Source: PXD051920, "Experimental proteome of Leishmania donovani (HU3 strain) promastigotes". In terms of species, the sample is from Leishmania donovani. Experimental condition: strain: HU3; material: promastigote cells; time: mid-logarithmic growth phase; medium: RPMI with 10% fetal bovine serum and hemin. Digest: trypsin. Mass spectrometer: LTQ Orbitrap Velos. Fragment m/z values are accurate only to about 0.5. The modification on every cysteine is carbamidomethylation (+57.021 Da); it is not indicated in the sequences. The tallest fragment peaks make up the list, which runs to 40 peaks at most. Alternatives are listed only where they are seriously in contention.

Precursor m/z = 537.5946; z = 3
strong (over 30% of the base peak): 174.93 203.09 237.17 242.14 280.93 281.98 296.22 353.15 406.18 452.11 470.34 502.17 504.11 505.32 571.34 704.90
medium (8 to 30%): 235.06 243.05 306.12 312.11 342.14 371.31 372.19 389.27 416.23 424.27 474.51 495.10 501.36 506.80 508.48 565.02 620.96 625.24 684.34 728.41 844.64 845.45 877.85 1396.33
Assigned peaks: 306.12 [y2], 571.34 [y10++], 620.96 [y11++], 704.90 [y13++], 203.09 [b2], 371.31 [b4], 470.34 [b5], 416.23 [y3-H2O], 174.93 [y1 or a2], 353.15 [b4-H2O or y6++]
What it could be:
* DSPAVLADHEAAQMR: firm, 99%
PTMs: none | Chemical formula: C66H107N21O24S | Mass error: +6.3 ppm | Cleavages seen: 4 of 14 | Residues the ladder does not order: D1-S2, P3-A4, L6-Q13, M14-R15